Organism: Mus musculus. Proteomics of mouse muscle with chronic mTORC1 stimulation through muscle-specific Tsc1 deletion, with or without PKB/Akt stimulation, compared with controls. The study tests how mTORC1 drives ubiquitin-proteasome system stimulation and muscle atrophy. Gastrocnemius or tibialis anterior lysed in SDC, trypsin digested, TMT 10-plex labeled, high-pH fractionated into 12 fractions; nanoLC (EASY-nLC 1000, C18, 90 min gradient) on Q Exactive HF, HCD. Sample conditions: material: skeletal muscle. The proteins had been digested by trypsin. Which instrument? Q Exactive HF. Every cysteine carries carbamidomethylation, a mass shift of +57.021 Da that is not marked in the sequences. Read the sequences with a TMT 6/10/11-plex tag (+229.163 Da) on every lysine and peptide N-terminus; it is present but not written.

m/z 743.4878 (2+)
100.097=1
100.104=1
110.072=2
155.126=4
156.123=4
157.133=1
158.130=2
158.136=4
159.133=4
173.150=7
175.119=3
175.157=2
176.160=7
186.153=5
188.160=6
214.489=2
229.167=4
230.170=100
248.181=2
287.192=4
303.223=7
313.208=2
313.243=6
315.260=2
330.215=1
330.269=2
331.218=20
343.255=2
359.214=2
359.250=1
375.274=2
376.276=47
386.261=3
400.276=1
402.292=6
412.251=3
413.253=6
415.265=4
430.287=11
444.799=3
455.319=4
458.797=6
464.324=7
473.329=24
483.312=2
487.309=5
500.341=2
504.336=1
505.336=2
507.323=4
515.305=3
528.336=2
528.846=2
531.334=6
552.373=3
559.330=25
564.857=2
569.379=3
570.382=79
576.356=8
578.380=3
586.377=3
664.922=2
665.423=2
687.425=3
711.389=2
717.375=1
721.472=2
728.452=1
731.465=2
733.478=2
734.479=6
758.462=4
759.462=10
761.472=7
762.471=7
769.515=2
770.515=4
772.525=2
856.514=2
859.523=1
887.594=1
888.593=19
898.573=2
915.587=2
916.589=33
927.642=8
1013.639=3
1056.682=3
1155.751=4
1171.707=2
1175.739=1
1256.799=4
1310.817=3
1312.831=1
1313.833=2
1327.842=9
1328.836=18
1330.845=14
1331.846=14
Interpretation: TVEKPPK (99%)
Modifications: only the fixed ones | Molecular formula: C60[13C]12H123N12[15N]3O17 | Calculated monoisotopic mass: 1484.9535 Da | Precursor error: +5.1 ppm | Share of listed intensity explained: 64% | Stretches of unproven order: none
Marked peaks: 230.170 (intact tag), 570.382 (y3), 376.276 (y1), 916.589 (b4), 559.330 (b3), 473.329 (y2), 331.218 (b1), 888.593 (a4), 430.287 (b2), 927.642 (y4), 303.223 (a1), 464.324 (y4 2+), 531.334 (a3), 402.292 (a2), 458.797 (b4 2+), 734.479 (precursor-H2O 2+), 487.309 (EK internal), 1155.751 (y6), 455.319 (y2-H2O), 507.323 (b5 2+), 569.379 (y6-H2O 2+), 552.373 (y3-H2O), 1056.682 (y5), 586.377 (VEK internal), 578.380 (y6 2+), 1013.639 (b5), 898.573 (b4-H2O), 528.846 (y5 2+), 359.250 (y1-NH3)